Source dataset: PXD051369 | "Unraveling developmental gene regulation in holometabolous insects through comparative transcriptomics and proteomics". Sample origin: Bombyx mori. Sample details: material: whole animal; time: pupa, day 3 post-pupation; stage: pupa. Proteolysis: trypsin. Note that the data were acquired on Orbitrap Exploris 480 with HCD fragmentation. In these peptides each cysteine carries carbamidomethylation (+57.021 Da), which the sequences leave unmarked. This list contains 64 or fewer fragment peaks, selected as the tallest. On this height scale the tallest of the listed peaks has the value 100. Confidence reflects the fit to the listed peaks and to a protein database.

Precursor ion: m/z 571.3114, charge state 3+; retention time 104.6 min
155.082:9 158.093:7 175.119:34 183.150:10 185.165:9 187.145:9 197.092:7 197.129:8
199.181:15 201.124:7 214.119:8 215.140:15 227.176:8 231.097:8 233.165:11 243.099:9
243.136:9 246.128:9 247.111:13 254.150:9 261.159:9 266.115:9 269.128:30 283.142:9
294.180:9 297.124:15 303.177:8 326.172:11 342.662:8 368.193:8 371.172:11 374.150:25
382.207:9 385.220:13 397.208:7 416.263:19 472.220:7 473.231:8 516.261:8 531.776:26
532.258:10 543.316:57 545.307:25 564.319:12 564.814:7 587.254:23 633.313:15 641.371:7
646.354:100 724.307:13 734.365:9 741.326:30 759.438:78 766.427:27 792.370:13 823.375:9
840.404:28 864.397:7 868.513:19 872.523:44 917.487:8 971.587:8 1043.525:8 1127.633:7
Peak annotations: 175.119: y1, 303.177: y2, 416.263: y3, 545.307: y4, 646.354: y5, 759.438: y6, 872.523: y7, 971.587: y8, 214.119: b2, 374.150: b3, 840.404: b8, 158.093: y1-NH3, 197.092: b2-NH3, 724.307: b7-NH3, 823.375: b8-NH3, 155.082: internal PG, 187.145: internal LT-CO, 197.129: internal LT-H2O, 199.181: internal IL-CO, 215.140: internal LT, 227.176: internal IL, 231.097: internal TE, 243.136: internal EL, 254.150: internal PGV, 368.193: internal VNPG
Assignment: VNCVNPGVILTELQR
Chance of being right: 0.99
Other contenders: none
Chemical formula: C73H126N22O23S; Theoretical neutral mass: 1710.9087 Da; Share of listed intensity explained: 50%; Bond coverage: 10 of 14; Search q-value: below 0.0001; Protein match: Short-chain dehydrogenease/reductase (692844, Q2F652); Residues: 177-191; Taxon: Bombyx mori; Neutral mass: 1710.912 Da; Stretches of unproven order: V1-N2, V4-G7